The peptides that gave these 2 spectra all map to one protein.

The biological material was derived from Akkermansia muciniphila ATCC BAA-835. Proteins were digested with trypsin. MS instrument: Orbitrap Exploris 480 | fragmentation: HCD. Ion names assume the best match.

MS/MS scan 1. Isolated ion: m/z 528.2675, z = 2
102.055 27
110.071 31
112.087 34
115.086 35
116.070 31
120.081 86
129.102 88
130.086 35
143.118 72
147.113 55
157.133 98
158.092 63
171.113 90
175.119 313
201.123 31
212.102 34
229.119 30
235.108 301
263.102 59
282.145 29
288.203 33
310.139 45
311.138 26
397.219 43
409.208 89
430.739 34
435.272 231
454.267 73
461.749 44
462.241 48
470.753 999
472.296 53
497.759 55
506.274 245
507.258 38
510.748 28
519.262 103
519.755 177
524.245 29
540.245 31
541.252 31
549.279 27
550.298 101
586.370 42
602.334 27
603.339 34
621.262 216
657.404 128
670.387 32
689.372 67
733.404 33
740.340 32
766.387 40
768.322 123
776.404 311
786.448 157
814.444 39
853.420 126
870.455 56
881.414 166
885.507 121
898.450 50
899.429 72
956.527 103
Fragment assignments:
470.753: y7++
175.119: y1
776.404: y6-NH3
235.108: a2
435.272: y3
621.262: b5
519.755: p-NH3++
881.414: b7
853.420: a7
519.262: p-H2O++
550.298: y4
120.081: Imm-F
689.372: y5-NH3
158.092: y1-NH3
263.102: b2
462.241: y7-NH3++
461.749: y7-H2O++
397.219: y6++
112.087: Imm-R-NH3
288.203: y2
311.138: b5++
Peptide call: DFSRDFLR, almost certain

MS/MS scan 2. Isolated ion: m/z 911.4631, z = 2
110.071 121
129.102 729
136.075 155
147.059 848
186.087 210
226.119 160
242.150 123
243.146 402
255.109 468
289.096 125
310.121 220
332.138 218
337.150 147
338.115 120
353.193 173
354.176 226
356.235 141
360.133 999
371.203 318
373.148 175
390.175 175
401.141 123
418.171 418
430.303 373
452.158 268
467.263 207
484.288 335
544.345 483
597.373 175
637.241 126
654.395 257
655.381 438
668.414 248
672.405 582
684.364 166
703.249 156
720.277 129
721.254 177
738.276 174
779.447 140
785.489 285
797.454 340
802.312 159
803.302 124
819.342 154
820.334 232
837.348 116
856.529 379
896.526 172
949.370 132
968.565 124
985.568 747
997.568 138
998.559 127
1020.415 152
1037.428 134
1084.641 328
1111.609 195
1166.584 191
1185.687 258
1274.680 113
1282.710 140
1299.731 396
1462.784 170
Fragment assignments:
360.133: b3
985.568: y9
672.405: y6
544.345: y5
655.381: y6-NH3
243.146: internal NK
1299.731: y12
856.529: y8
430.303: y4
484.288: y9-H2O++
1084.641: y10
371.203: internal QNK
785.489: y7
452.158: internal NC[Propionamide]Y
1185.687: y11
820.334: b7-NH3
310.121: internal C[Propionamide]Y-CO
332.138: a3
186.087: b2
721.254: b6-NH3
1462.784: y13
136.075: Imm-Y
819.342: b7-H2O
1020.415: b9-NH3
1282.710: y12-NH3
1037.428: b9
949.370: b8-NH3
720.277: b6-H2O
637.241: b5
289.096: internal NC[Propionamide]
242.150: internal IQ
338.115: internal C[Propionamide]Y
837.348: b7
Peptide call: ANC[Propionamide]YNTVEAIQNKIGL, highly likely

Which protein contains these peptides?
Methylmalonyl-CoA mutase (Amuc_1984, B2UNS9).

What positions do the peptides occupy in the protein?
DFSRDFLR (577-584), ANCYNTVEAIQNKIGL (669-684).

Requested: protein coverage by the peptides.
Coverage 4% (24/684 residues).